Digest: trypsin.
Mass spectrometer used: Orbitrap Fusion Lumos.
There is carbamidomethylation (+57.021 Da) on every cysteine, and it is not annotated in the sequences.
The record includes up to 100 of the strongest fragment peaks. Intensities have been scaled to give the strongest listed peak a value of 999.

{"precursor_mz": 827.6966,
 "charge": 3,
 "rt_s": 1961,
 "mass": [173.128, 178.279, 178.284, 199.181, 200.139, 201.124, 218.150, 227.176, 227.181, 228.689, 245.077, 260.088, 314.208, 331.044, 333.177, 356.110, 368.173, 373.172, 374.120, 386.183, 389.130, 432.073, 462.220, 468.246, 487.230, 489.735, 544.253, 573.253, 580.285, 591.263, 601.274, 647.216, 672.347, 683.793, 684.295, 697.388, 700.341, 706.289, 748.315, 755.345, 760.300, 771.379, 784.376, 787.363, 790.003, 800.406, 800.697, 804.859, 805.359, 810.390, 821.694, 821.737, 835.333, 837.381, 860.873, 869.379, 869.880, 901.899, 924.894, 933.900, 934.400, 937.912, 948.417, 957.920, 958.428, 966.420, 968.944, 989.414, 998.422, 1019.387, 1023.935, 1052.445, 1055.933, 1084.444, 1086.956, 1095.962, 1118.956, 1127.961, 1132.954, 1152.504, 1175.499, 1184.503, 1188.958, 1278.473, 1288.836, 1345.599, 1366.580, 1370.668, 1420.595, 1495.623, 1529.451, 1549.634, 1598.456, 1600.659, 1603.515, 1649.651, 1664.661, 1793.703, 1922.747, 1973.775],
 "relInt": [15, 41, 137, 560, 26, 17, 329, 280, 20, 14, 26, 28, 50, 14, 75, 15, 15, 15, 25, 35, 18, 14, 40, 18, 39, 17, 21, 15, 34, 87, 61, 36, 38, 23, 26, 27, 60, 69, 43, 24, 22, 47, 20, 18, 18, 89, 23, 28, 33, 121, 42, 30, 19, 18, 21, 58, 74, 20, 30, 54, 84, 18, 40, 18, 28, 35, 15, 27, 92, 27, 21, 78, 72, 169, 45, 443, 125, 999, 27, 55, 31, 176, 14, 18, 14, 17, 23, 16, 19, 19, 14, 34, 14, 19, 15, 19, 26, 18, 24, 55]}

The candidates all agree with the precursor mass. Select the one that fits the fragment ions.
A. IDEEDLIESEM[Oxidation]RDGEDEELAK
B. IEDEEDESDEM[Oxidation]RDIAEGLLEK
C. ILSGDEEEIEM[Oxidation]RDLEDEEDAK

The answer is ILSGDEEEIEM[Oxidation]RDLEDEEDAK, option C. Tally of matched b and y ions: 2 for A, 3 for B and 21 for C.

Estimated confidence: very high
Fragment annotation: a2 (199.181), y2-H2O (200.139), y2-NH3 (201.124), y2 (218.150), b2 (227.176), internal-DE (245.077), internal-SGD (260.088), b3 (314.208), y3 (333.177), internal-DEE-H2O (356.110), internal-LSGD (373.172), internal-DEE (374.120), internal-SGDE (389.130), y4 (462.220), b5-H2O (468.246), y5-H2O (573.253), y5 (591.263), y10-H2O++ (601.274), y11++ (683.793), y11++ iso1 (684.295), y6 (706.289), y12++ (748.315), y20+++ (790.003), y13++ (804.859), y13++ iso1 (805.359), p-H2O+++ (821.694), y7 (835.333), y14-CH4SO++ (837.381), y14-NH3++ (860.873), y14++ (869.379), y14++ iso1 (869.880), y15-CH4SO++ (901.899), y15-H2O++ (924.894), y15++ (933.900), y15++ iso1 (934.400), y8 (948.417), y16-CH4SO++ (966.420), y16-H2O++ (989.414), y16++ (998.422), y17-CH4SO++ (1023.935), y18-CH4SO++ (1052.445), y17++ (1055.933), y18++ (1084.444), y19-CH4SO++ (1095.962), y19-H2O++ (1118.956), y19++ (1127.961), y20-CH4SO++ (1152.504), y20-H2O++ (1175.499), y20++ (1184.503), y11 (1366.580), y12 (1495.623)